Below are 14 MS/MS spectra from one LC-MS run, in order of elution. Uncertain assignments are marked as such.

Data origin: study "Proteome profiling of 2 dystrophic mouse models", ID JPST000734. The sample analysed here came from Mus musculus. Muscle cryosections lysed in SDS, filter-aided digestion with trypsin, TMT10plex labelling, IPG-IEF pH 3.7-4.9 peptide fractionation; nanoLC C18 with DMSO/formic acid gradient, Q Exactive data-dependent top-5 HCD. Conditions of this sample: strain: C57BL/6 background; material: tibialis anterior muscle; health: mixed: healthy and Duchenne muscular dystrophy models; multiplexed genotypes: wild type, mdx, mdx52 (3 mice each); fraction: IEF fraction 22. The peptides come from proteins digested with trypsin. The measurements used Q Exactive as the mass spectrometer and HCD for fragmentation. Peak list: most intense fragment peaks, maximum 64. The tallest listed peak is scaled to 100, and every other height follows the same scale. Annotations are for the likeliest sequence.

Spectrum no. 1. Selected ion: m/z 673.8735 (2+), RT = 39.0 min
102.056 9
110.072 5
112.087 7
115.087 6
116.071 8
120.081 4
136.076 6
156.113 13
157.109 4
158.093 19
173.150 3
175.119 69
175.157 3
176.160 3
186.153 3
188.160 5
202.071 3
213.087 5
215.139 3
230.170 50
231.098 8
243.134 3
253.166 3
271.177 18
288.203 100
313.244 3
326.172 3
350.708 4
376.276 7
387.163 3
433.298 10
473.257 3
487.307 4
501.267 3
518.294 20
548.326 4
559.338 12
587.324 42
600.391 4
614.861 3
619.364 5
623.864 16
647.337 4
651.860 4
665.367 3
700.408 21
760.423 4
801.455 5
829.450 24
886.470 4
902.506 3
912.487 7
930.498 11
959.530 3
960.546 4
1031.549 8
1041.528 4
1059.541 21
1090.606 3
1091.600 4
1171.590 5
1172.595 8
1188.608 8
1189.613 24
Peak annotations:
| m/z | ion |
|---|---|
| 175.119 | y(1) |
| 288.203 | y(2) |
| 518.294 | y(4) |
| 647.337 | y(5) |
| 760.423 | y(6) |
| 587.324 | b(2) |
| 700.408 | b(3) |
| 829.450 | b(4) |
| 930.498 | b(5) |
| 1059.541 | b(6) |
| 157.109 | y(1)-H2O |
| 158.093 | y(1)-NH3 |
| 271.177 | y(2)-NH3 |
| 501.267 | y(4)-NH3 |
| 912.487 | b(5)-H2O |
| 1041.528 | b(6)-H2O |
| 801.455 | a(4) |
| 902.506 | a(5) |
| 1031.549 | a(6) |
| 213.087 | int(ET-H2O) |
| 215.139 | int(IE-CO) |
| 231.098 | int(ET) |
| 243.134 | int(IE) |
| 102.056 | immonium E |
| 112.087 | immonium R-NH3 |
| 230.170 | intact tag |
Top hit: (tmt)-EK(succ)IETELR [90%]
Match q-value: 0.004; Measured neutral mass: 1345.732 Da

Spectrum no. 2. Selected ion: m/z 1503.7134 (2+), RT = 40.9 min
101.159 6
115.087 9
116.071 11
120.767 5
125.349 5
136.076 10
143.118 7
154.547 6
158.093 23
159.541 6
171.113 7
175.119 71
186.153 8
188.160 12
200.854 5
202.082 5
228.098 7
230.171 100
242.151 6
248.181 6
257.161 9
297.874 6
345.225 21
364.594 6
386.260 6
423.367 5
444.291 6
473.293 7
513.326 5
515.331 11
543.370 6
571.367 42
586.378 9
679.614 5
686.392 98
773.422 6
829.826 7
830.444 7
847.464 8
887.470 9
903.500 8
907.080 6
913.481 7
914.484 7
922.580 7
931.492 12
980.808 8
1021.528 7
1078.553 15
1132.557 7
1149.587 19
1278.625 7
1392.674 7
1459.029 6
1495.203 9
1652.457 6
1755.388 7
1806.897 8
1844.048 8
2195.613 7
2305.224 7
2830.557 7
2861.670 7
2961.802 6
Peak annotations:
| m/z | ion |
|---|---|
| 175.119 | y(1) |
| 345.225 | y(3) |
| 444.291 | y(4) |
| 515.331 | y(5) |
| 847.464 | y(9) |
| 1021.528 | y(11) |
| 1078.553 | y(12) |
| 1149.587 | y(13) |
| 1278.625 | y(14) |
| 1392.674 | y(15) |
| 571.367 | b(2) |
| 686.392 | b(3) |
| 773.422 | b(4) |
| 830.444 | b(5) |
| 931.492 | b(6) |
| 158.093 | y(1)-NH3 |
| 257.161 | y(2)-NH3 |
| 1132.557 | y(13)-NH3 |
| 913.481 | b(6)-H2O |
| 543.370 | a(2) |
| 903.500 | a(6) |
| 1495.203 | prec-NH3++ |
| 143.118 | int(AV-CO) |
| 171.113 | int(AV) |
| 202.082 | int(SN) |
| 242.151 | int(AAV) |
| 136.076 | immonium Y |
| 230.171 | intact tag |
| 914.484 | b(6)-H2O M+1 |
Top hit: (tmt)-LK(succ)DSGTYTC(cam)TASNEAGSSSSSAAVAVR [90%]
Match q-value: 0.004; Measured neutral mass: 3005.412 Da

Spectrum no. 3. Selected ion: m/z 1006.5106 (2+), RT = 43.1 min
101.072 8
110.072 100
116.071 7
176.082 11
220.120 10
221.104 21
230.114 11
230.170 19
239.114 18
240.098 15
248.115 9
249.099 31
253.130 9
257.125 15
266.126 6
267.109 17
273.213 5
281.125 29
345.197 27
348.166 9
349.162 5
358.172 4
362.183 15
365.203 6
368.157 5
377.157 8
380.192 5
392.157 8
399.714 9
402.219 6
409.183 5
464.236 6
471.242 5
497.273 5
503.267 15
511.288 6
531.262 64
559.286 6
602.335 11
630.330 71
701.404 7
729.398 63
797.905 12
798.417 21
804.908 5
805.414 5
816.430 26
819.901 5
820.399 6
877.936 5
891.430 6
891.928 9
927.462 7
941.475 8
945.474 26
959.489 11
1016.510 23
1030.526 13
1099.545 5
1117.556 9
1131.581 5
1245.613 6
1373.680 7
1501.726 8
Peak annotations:
| m/z | ion |
|---|---|
| 511.288 | y(4) |
| 345.197 | b(1) |
| 402.219 | b(2) |
| 531.262 | b(3) |
| 630.330 | b(4) |
| 729.398 | b(5) |
| 816.430 | b(6) |
| 945.474 | b(7) |
| 1016.510 | b(8) |
| 1117.556 | b(9) |
| 1245.613 | b(10) |
| 1373.680 | b(11) |
| 1501.726 | b(12) |
| 819.901 | b(13)++ |
| 891.430 | b(14)++ |
| 798.417 | b(6)-H2O |
| 927.462 | b(7)-H2O |
| 1099.545 | b(9)-H2O |
| 503.267 | a(3) |
| 602.335 | a(4) |
| 701.404 | a(5) |
| 230.114 | int(TQ) |
| 253.130 | int(HE(me)-CO) |
| 257.125 | int(QQ) |
| 266.126 | int(QH) |
| 281.125 | int(HE(me)) |
| 358.172 | int(TQQ) |
| 362.183 | int(HE(me)V-H2O) |
| 380.192 | int(HE(me)V) |
| 409.183 | int(QHE(me)) |
| 101.072 | immonium Q |
| 110.072 | immonium H |
| 230.170 | intact tag |
| 820.399 | b(13)++ M+1 |
| 891.928 | b(14)++ M+1 |
Top hit: (tmt)-DGEVVSEATQQQHE(me)VL [90%]
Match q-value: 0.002; Measured neutral mass: 2011.007 Da

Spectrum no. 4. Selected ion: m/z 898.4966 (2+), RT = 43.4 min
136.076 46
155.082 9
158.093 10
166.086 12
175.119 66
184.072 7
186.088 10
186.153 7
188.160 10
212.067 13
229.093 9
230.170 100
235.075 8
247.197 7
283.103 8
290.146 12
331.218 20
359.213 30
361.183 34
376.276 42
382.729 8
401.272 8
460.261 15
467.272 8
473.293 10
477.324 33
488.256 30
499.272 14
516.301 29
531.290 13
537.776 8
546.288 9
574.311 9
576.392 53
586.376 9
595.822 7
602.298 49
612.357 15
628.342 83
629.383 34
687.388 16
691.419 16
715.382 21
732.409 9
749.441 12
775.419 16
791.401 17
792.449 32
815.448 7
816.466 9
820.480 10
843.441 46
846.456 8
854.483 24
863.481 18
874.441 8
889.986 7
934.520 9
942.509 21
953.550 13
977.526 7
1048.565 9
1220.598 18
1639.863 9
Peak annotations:
| m/z | ion |
|---|---|
| 376.276 | y(1) |
| 477.324 | y(2) |
| 576.392 | y(3) |
| 691.419 | y(4) |
| 854.483 | y(5) |
| 953.550 | y(6) |
| 359.213 | b(1) |
| 488.256 | b(2) |
| 602.298 | b(3) |
| 715.382 | b(4) |
| 843.441 | b(5) |
| 942.509 | b(6) |
| 1220.598 | b(8) |
| 331.218 | a(1) |
| 460.261 | a(2) |
| 687.388 | a(4) |
| 815.448 | a(5) |
| 889.986 | prec-NH3++ |
| 136.076 | immonium Y |
| 230.170 | intact tag |
Top hit: (tmt)-EENLQVYN(deam)VTK(tmt) [99%]
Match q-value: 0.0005; Measured neutral mass: 1794.979 Da

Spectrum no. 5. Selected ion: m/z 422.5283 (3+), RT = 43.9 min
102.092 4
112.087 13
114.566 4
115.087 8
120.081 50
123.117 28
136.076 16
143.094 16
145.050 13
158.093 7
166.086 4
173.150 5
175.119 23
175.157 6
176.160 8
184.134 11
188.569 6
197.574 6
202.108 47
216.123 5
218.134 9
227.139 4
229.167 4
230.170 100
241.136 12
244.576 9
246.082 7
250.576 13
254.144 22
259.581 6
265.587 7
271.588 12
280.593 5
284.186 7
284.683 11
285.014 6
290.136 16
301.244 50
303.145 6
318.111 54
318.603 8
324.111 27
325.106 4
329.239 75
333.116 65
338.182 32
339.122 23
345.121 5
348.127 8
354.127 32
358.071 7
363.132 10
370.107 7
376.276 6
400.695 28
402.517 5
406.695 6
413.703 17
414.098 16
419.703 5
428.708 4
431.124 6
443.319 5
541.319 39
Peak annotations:
| m/z | ion |
|---|---|
| 175.119 | y(1) |
| 338.182 | y(2) |
| 246.082 | y(3)++ |
| 363.132 | y(5)++ |
| 329.239 | b(1) |
| 541.319 | b(3) |
| 158.093 | y(1)-NH3 |
| 280.593 | y(4)-H2O++ |
| 354.127 | y(5)-H2O++ |
| 301.244 | a(1) |
| 112.087 | immonium R-NH3 |
| 120.081 | immonium F |
| 136.076 | immonium Y |
| 230.170 | intact tag |
Top hit: (tmt)-VPDFSDYR plus a calcium ion in place of two protons (+37.947 Da), site not determined [90%]
Measured neutral mass: 1264.563 Da

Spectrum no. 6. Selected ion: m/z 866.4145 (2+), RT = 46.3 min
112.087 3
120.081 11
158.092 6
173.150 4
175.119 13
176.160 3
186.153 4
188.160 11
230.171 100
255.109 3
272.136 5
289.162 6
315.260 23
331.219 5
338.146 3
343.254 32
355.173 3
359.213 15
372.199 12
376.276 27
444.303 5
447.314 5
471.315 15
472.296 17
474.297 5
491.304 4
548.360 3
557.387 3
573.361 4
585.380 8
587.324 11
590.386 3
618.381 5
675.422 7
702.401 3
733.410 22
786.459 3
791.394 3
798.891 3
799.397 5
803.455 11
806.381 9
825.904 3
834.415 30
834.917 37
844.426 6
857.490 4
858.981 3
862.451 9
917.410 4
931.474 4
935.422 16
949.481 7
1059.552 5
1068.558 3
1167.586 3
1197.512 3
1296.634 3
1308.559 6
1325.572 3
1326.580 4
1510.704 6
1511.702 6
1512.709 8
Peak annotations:
| m/z | ion |
|---|---|
| 175.119 | y(1) |
| 289.162 | y(2) |
| 343.254 | b(1) |
| 471.315 | b(2) |
| 618.381 | b(3) |
| 733.410 | b(4) |
| 862.451 | b(5) |
| 949.481 | b(6) |
| 1167.586 | b(8) |
| 1296.634 | b(9) |
| 158.092 | y(1)-NH3 |
| 272.136 | y(2)-NH3 |
| 372.199 | y(3)-CH4SO |
| 806.381 | y(7)-CH4SO |
| 935.422 | y(8)-CH4SO |
| 1197.512 | y(10)-CH4SO |
| 1325.572 | y(11)-CH4SO |
| 931.474 | b(6)-H2O |
| 315.260 | a(1) |
| 590.386 | a(3) |
| 834.415 | prec-CH4SO++ |
| 112.087 | immonium R-NH3 |
| 120.081 | immonium F |
| 230.171 | intact tag |
| 834.917 | prec-CH4SO++ M+1 |
| 1326.580 | y(11)-CH4SO M+1 |
Top hit: (tmt)-IQFN(deam)ESFAEM(ox)NR [98%]
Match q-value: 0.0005; Measured neutral mass: 1730.814 Da

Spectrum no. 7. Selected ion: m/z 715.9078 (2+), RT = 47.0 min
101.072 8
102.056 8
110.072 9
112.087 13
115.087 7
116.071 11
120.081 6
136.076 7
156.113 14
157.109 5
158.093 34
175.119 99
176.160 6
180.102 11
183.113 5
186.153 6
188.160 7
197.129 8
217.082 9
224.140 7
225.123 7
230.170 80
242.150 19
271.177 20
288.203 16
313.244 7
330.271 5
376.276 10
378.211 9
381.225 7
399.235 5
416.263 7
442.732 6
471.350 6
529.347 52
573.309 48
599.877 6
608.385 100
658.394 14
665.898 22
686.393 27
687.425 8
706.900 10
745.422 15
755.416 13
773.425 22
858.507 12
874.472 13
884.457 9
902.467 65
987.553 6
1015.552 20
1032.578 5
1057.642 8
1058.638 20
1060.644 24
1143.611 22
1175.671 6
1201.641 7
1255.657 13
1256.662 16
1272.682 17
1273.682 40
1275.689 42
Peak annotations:
| m/z | ion |
|---|---|
| 175.119 | y(1) |
| 416.263 | y(3) |
| 529.347 | y(4) |
| 658.394 | y(5) |
| 745.422 | y(6) |
| 858.507 | y(7) |
| 573.309 | b(2) |
| 686.393 | b(3) |
| 773.425 | b(4) |
| 902.467 | b(5) |
| 1015.552 | b(6) |
| 157.109 | y(1)-H2O |
| 158.093 | y(1)-NH3 |
| 399.235 | y(3)-NH3 |
| 755.416 | b(4)-H2O |
| 378.211 | b(4)-H2O++ |
| 884.457 | b(5)-H2O |
| 442.732 | b(5)-H2O++ |
| 874.472 | a(5) |
| 987.553 | a(6) |
| 706.900 | prec-H2O++ |
| 217.082 | int(SE) |
| 242.150 | int(IQ) |
| 101.072 | immonium Q |
| 102.056 | immonium E |
| 112.087 | immonium R-NH3 |
| 230.170 | intact tag |
Top hit: (tmt)-K(succ)DLSELIQR [55%] / (tmt)-K(succ)DLESLQIR [10%] / (tmt)-K(succ)DLESLIQR [5%] / something unlisted [30%]
These differ by one swap of neighbours.
Measured neutral mass: 1429.801 Da

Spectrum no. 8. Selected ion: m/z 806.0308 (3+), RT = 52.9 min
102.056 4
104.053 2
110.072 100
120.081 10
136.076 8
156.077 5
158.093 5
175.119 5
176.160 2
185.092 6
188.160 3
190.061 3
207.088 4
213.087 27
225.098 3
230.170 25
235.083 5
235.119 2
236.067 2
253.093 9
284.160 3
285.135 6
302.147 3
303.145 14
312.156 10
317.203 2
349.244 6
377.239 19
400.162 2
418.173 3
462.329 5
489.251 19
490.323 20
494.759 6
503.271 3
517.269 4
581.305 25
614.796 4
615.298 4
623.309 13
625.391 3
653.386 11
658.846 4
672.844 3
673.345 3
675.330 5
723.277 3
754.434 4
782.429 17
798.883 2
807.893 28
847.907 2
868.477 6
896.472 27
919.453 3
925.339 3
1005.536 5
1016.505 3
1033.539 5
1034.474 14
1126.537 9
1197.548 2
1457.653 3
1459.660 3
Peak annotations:
| m/z | ion |
|---|---|
| 303.145 | y(2) |
| 418.173 | y(3) |
| 723.277 | y(6) |
| 925.339 | y(8) |
| 377.239 | b(1) |
| 490.323 | b(2) |
| 653.386 | b(3) |
| 782.429 | b(4) |
| 896.472 | b(5) |
| 1033.539 | b(6) |
| 517.269 | b(6)++ |
| 623.309 | b(8)++ |
| 672.844 | b(9)++ |
| 285.135 | y(2)-H2O |
| 400.162 | y(3)-H2O |
| 1016.505 | b(6)-NH3 |
| 614.796 | b(8)-NH3++ |
| 349.244 | a(1) |
| 462.329 | a(2) |
| 625.391 | a(3) |
| 754.434 | a(4) |
| 868.477 | a(5) |
| 1005.536 | a(6) |
| 185.092 | int(PD-CO) |
| 213.087 | int(PD) |
| 225.098 | int(DH-CO) |
| 235.119 | int(HP) |
| 253.093 | int(DH) |
| 312.156 | int(PDV) |
| 102.056 | immonium E |
| 104.053 | immonium M |
| 110.072 | immonium H |
| 120.081 | immonium F |
| 136.076 | immonium Y |
| 230.170 | intact tag |
| 615.298 | b(8)-NH3++ M+1 |
| 673.345 | b(9)++ M+1 |
Top hit: (tmt)-FIYENHPDVFSDSSMDHF [99%]
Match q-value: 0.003; Measured neutral mass: 2415.071 Da

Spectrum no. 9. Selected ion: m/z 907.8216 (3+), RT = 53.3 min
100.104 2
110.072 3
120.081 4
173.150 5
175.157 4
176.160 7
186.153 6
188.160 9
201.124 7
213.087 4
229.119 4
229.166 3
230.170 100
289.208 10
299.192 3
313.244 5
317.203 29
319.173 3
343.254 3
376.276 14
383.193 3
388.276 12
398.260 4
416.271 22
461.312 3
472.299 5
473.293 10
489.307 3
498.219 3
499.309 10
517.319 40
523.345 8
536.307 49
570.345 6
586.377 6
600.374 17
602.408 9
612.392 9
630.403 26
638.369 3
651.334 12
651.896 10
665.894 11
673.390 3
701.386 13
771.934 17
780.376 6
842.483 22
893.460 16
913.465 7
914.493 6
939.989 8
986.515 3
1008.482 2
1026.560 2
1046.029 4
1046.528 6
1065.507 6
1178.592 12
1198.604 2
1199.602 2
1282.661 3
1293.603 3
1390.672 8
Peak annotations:
| m/z | ion |
|---|---|
| 376.276 | y(1) |
| 536.307 | y(2) |
| 651.334 | y(3) |
| 780.376 | y(4) |
| 893.460 | y(5) |
| 1008.482 | y(6) |
| 1065.507 | y(7) |
| 1178.592 | y(8) |
| 1390.672 | y(10) |
| 939.989 | y(12)++ |
| 1046.029 | y(14)++ |
| 317.203 | b(1) |
| 416.271 | b(2) |
| 517.319 | b(3) |
| 630.403 | b(4) |
| 842.483 | b(6) |
| 600.374 | b(7)++ |
| 665.894 | b(8)++ |
| 771.934 | b(10)++ |
| 914.493 | b(13)++ |
| 398.260 | b(2)-H2O |
| 499.309 | b(3)-H2O |
| 612.392 | b(4)-H2O |
| 1026.560 | b(15)-H2O++ |
| 289.208 | a(1) |
| 388.276 | a(2) |
| 602.408 | a(4) |
| 201.124 | int(VT) |
| 213.087 | int(PD) |
| 229.119 | int(DL) |
| 383.193 | int(PDLG) |
| 461.312 | int(K(tmt)M-CO) |
| 473.293 | int(DK(tmt)) |
| 489.307 | int(K(tmt)M) |
| 498.219 | int(PDLGD) |
| 570.345 | int(PDK(tmt)) |
| 701.386 | int(PDK(tmt)M) |
| 913.465 | int(PDK(tmt)MPD) |
| 230.170 | intact tag |
| 1046.528 | y(14)++ M+1 |
Top hit: (tmt)-SVTLPDK(tmt)MPDLGDLEDC(cam)K(tmt) isolated at M+1 [99%]
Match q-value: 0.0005; Measured neutral mass: 2720.443 Da (M+1 peak)

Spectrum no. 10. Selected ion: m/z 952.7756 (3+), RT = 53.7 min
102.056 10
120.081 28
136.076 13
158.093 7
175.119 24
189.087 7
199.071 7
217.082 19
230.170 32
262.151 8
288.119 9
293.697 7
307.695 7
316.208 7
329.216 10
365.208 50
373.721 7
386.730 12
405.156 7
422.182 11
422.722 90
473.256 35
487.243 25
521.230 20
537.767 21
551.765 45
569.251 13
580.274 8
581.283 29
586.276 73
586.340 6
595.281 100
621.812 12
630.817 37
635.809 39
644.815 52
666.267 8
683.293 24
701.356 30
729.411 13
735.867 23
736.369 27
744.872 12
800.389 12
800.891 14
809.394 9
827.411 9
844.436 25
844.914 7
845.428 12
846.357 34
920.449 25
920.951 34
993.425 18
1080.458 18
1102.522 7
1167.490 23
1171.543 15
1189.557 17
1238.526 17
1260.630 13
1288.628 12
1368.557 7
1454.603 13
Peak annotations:
| m/z | ion |
|---|---|
| 175.119 | y(1) |
| 262.151 | y(2) |
| 422.182 | y(3) |
| 569.251 | y(4) |
| 683.293 | y(5) |
| 846.357 | y(6) |
| 993.425 | y(7) |
| 1080.458 | y(8) |
| 1167.490 | y(9) |
| 1238.526 | y(10) |
| 1454.603 | y(12) |
| 307.695 | b(3)++ |
| 729.411 | b(4) |
| 365.208 | b(4)++ |
| 844.436 | b(5) |
| 422.722 | b(5)++ |
| 487.243 | b(6)++ |
| 1102.522 | b(7) |
| 551.765 | b(7)++ |
| 1189.557 | b(8) |
| 595.281 | b(8)++ |
| 1288.628 | b(9) |
| 644.815 | b(9)++ |
| 701.356 | b(10)++ |
| 744.872 | b(11)++ |
| 809.394 | b(12)++ |
| 844.914 | b(13)++ |
| 158.093 | y(1)-NH3 |
| 405.156 | y(3)-NH3 |
| 666.267 | y(5)-NH3 |
| 827.411 | b(5)-NH3 |
| 1171.543 | b(8)-H2O |
| 586.276 | b(8)-H2O++ |
| 635.809 | b(9)-H2O++ |
| 735.867 | b(11)-H2O++ |
| 800.389 | b(12)-H2O++ |
| 1260.630 | a(9) |
| 189.087 | int(ES-CO) |
| 199.071 | int(ES-H2O) |
| 217.082 | int(ES) |
| 288.119 | int(SEA) |
| 102.056 | immonium E |
| 120.081 | immonium F |
| 136.076 | immonium Y |
| 230.170 | intact tag |
| 736.369 | b(11)-H2O++ M+1 |
| 800.891 | b(12)-H2O++ M+1 |
Top hit: (tmt)-VREDDEESVLSEASSFYNFC(cam)SR isolated at M+1 [99%]
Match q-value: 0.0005; Measured neutral mass: 2855.305 Da (M+1 peak)

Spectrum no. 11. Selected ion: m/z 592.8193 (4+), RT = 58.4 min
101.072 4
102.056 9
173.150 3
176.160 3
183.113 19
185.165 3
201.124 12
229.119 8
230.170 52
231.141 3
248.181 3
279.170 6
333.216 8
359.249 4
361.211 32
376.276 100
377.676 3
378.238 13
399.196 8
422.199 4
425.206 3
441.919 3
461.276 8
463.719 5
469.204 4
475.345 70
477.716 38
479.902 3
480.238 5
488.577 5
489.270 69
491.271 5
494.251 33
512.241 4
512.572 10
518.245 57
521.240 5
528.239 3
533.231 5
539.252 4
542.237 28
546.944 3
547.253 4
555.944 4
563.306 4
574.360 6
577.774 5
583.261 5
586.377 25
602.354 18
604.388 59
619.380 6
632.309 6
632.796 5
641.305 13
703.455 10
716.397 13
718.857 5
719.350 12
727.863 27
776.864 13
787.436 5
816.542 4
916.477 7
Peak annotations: no assignments
Top hit: none found
Measured neutral mass: 2367.248 Da

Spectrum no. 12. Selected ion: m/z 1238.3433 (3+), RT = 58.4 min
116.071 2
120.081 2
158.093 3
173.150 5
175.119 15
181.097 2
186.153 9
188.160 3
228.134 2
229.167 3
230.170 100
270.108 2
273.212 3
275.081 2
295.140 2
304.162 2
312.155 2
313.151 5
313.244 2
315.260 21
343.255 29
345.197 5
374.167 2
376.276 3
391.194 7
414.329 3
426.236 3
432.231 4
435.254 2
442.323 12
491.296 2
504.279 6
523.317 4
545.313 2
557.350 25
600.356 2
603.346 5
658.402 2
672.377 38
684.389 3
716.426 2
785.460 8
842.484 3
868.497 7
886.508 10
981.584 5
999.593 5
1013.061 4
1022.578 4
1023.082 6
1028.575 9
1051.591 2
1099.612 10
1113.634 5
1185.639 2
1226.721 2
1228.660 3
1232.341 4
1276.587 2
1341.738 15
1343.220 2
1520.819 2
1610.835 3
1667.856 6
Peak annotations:
| m/z | ion |
|---|---|
| 175.119 | y(1) |
| 304.162 | y(2) |
| 391.194 | y(3) |
| 504.279 | y(4) |
| 603.346 | y(5) |
| 716.426 | y(6) |
| 1028.575 | y(9) |
| 1099.612 | y(10) |
| 1228.660 | y(11) |
| 1341.738 | y(12) |
| 1610.835 | y(15) |
| 1667.856 | y(16) |
| 1013.061 | y(17)++ |
| 343.255 | b(1) |
| 442.323 | b(2) |
| 557.350 | b(3) |
| 672.377 | b(4) |
| 785.460 | b(5) |
| 886.508 | b(6) |
| 999.593 | b(7) |
| 1113.634 | b(8) |
| 1226.721 | b(9) |
| 1022.578 | b(14)++ |
| 1185.639 | b(18)++ |
| 158.093 | y(1)-NH3 |
| 374.167 | y(3)-NH3 |
| 868.497 | b(6)-H2O |
| 981.584 | b(7)-H2O |
| 315.260 | a(1) |
| 414.329 | a(2) |
| 228.134 | int(IN) |
| 270.108 | int(PGD) |
| 275.081 | int(C(cam)N) |
| 295.140 | int(PTN-H2O) |
| 313.151 | int(PTN) |
| 426.236 | int(PTNL) |
| 230.170 | intact tag |
| 1023.082 | b(14)++ M+1 |
Top hit: (tmt)-IVDDLTINLC(cam)NSVK(tmt)GPGDLEAPTNLVISER isolated at M+2 [98%]
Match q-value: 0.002; Measured neutral mass: 3712.008 Da (M+2 peak)

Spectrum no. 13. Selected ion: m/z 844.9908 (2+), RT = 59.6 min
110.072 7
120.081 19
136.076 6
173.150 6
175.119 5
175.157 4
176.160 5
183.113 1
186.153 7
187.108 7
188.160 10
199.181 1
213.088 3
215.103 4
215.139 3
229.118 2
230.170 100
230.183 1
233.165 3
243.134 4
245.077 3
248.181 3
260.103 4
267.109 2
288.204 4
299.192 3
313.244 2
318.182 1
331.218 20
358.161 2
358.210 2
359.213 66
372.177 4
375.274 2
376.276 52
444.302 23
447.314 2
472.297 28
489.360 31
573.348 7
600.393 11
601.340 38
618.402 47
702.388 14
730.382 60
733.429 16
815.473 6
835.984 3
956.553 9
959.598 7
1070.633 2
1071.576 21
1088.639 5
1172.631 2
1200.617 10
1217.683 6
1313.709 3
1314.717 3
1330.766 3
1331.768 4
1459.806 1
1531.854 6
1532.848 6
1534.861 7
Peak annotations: no assignments
Top hit: not identified
Measured neutral mass: 1687.967 Da

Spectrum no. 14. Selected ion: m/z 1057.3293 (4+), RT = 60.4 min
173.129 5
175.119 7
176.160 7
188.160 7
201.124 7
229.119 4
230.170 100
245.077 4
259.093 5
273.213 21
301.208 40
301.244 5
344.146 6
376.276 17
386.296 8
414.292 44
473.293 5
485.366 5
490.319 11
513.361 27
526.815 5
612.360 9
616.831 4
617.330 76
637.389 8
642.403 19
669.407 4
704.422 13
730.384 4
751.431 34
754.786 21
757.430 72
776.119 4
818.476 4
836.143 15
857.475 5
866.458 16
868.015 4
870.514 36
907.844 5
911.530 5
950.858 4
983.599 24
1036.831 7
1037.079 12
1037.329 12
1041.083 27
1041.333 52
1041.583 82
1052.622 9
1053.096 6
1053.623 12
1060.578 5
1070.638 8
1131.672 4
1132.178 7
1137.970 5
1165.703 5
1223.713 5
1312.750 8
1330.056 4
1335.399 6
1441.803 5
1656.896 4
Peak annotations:
| m/z | ion |
|---|---|
| 376.276 | y(1) |
| 490.319 | y(2) |
| 637.389 | y(3) |
| 751.431 | y(4) |
| 866.458 | y(5) |
| 1223.713 | y(6) |
| 612.360 | y(6)++ |
| 704.422 | y(8)++ |
| 818.476 | y(10)++ |
| 868.015 | y(11)++ |
| 911.530 | y(12)++ |
| 776.119 | y(14)+++ |
| 857.475 | y(16)+++ |
| 301.208 | b(1) |
| 414.292 | b(2) |
| 513.361 | b(3) |
| 642.403 | b(4) |
| 757.430 | b(5) |
| 870.514 | b(6) |
| 983.599 | b(7) |
| 1070.638 | b(8) |
| 1312.750 | b(10) |
| 1441.803 | b(11) |
| 473.293 | y(2)-NH3 |
| 1052.622 | b(8)-H2O |
| 1165.703 | b(9)-H2O |
| 273.213 | a(1) |
| 386.296 | a(2) |
| 485.366 | a(3) |
| 1041.083 | prec-CH4SO++++ |
| 173.129 | int(IS-CO) |
| 201.124 | int(IS) |
| 229.119 | int(VE) |
| 245.077 | int(ED) |
| 259.093 | int(EE) |
| 344.146 | int(VED) |
| 230.170 | intact tag |
| 1041.333 | prec-CH4SO++++ M+1 |
| 1041.583 | prec-CH4SO++++ M+2 |
| 1053.623 | b(8)-H2O M+1 |
Top hit: (tmt)-ALVEDIISLEEVDEDM(ox)K(tmt)SVVEALK(tmt)DNFNK(tmt) isolated at M+1 [99%]
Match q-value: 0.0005; Measured neutral mass: 4225.288 Da (M+1 peak)